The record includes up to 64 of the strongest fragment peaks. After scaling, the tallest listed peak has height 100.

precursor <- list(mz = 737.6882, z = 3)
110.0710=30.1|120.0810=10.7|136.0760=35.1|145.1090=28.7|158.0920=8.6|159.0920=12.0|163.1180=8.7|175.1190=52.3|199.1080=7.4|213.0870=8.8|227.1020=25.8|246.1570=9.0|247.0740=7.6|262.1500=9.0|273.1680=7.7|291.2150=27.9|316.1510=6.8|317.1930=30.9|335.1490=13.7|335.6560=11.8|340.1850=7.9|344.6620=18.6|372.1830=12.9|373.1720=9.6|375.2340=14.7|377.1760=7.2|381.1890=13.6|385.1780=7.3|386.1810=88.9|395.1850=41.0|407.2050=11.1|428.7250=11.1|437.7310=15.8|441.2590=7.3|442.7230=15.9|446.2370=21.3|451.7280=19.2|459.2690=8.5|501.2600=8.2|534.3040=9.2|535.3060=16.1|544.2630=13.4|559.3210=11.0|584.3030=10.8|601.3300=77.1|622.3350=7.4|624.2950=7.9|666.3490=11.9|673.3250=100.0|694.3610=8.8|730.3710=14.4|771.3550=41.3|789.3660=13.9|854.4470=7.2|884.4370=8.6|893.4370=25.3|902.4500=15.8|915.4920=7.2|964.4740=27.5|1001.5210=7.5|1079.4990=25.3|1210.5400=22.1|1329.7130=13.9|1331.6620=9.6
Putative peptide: [iTRAQ4plex]-FDHSGTLVMDAYEPEISR (99%)
Backbone bonds with an ion: 15 of 17
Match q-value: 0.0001
Protein: Signal peptidase complex subunit 2 (Spcs2, Q9CYN2)
Protein positions: 197-214
Taxon: Mus musculus
Measured neutral mass: 2210.043 Da
Termini: one end was not made by the enzyme
Peak identities: imm. H = 110.07, imm. F = 120.08, imm. Y = 136.08, cleaved tag = 145.11, y1-NH3+ = 158.09, y1+ = 175.12, int(EP-CO) = 199.11, int(EP) = 227.10, int(MD) = 247.07, y2+ = 262.15, b4++ = 316.15, b5-H2O++ = 335.66, int(PEI) = 340.19, b5++ = 344.66, y3+ = 375.23, b6-H2O++ = 386.18, b6++ = 395.19, b2+ = 407.21, b7-H2O++ = 442.72, b7++ = 451.73, b8++ = 501.26, b3+ = 544.26, y5-NH3+ = 584.30, y5+ = 601.33, b10++ = 624.30, y6+ = 730.37, b6-H2O+ = 771.36, b6+ = 789.37, b7-H2O+ = 884.44, y7+ = 893.44, b7+ = 902.45, y8+ = 964.47, b8+ = 1001.52, y9+ = 1079.50, y10+ = 1210.54

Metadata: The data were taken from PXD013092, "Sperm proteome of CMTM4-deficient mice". Taxon: Mus musculus. Recorded for this sample: material: sperm; itraq mix: Cmtm4 knockout and wild type. The protease here was trypsin. Which instrument? Q Exactive.